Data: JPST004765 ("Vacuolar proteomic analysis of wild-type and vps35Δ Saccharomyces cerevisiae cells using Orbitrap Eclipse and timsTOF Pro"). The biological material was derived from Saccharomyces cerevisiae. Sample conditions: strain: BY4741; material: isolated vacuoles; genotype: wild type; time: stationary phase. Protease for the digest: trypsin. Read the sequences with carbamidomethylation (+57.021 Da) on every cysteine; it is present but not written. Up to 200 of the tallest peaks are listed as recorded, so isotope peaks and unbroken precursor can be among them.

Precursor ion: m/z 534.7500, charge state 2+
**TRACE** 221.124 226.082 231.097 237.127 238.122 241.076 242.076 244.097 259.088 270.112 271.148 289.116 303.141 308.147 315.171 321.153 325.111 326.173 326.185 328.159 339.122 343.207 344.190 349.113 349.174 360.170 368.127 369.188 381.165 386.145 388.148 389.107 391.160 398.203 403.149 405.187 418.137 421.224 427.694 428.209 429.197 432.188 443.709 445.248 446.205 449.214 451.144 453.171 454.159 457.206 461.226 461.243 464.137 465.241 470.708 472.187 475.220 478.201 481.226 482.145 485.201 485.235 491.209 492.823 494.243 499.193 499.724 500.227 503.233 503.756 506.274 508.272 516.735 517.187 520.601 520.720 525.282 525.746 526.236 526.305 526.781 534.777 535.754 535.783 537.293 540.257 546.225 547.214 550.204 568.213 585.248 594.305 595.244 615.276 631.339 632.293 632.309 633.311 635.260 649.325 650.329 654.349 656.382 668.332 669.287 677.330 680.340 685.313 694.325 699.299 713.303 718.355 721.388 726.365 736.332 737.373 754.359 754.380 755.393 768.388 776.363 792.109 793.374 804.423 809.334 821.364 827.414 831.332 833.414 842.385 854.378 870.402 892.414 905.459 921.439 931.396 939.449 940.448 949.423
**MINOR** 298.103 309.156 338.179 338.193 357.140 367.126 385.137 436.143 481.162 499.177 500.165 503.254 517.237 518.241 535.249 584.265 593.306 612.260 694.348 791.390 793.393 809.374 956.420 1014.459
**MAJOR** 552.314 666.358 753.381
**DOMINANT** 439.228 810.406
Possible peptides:
1. EEGSNITYR | 0.99
Precursor error: -2.7 ppm
Share of listed intensity explained: 48%
Bond coverage: 7 of 8
Protein match: Vacuolar protein sorting-associated protein 41 (VPS41, P38959)
Position in protein: 666-674
Order taken from the database: Y8-R9
Matched peaks:
* 810.406 = y7
* 439.228 = y3
* 552.314 = y4
* 666.358 = y5
* 753.381 = y6
* 500.165 = b5-NH3
* 338.179 = y2
* 612.260 = b6-H2O
* 499.177 = b5-H2O
* 385.137 = b4-H2O
* 298.103 = b3-H2O
* 793.393 = y7-NH3
* 940.448 = y8 iso1
* 939.449 = y8
* 231.097 = a2
* 241.076 = b2-H2O
* 713.303 = b7-H2O
* 517.187 = b5
* 921.439 = y8-H2O
* 649.325 = y5-NH3
* 461.226 = y8-H2O^2
* 321.153 = y2-NH3
* 259.088 = b2
* 403.149 = b4
* 525.746 = p-H2O^2
* 421.224 = y3-H2O
* 526.236 = p-NH3^2
* 754.380 = y6 iso1